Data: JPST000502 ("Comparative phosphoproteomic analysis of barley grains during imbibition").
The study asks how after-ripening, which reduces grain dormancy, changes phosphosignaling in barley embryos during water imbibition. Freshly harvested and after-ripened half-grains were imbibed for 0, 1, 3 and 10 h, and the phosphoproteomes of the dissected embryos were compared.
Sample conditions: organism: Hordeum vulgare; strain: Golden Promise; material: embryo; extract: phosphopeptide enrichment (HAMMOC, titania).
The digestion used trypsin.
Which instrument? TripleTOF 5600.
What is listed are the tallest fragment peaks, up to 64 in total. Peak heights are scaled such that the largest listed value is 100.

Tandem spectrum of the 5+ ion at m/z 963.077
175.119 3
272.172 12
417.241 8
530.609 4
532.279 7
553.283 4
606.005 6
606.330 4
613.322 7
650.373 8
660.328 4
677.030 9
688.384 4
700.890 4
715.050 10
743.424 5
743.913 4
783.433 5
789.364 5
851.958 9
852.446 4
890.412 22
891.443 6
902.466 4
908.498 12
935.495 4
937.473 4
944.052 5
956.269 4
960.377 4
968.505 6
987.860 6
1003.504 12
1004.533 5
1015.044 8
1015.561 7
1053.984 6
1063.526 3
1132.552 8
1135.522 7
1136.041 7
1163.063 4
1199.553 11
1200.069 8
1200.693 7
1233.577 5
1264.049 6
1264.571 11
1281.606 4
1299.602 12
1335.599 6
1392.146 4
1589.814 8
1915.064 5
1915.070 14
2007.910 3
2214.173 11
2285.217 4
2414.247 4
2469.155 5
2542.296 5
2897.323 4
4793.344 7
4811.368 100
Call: RVVEEVANAHGGRVDILVNNAAEQYVRPC[Glutathione]ITEITEQDLER (confidence 0.85)
PTMs: glutathionylation on C29
Matched intensity: 68%
Neutral mass: 4810.349 Da
Residues the ladder does not order: R1-E5, V6-A7, N8-A9, G11-D15, R27-I30, L38-E39
Annotated peaks:
175.119  y_1
417.241  y_3
530.609  b_15^3
532.279  y_4
553.283  b_10^2
606.005  b_17^3
613.322  b_5
660.328  y_5
677.030  b_19^3
715.050  b_20^3
783.433  b_7
789.364  y_6
851.958  b_16^2
890.412  y_7
902.466  b_25^3
908.498  b_17^2
935.495  b_26^3
968.505  b_9
1003.504  y_8
1015.044  b_19^2
1053.984  y_15^2
1132.552  y_9
1135.522  y_16^2
1199.553  y_17^2
1233.577  y_10
1299.602  y_19^2
1392.146  y_21^2
1589.814  b_15
1915.064  b_18
2007.910  y_14
2214.173  b_21
2285.217  b_22
2414.247  b_23
2542.296  b_24
2897.323  y_22
4811.368  prec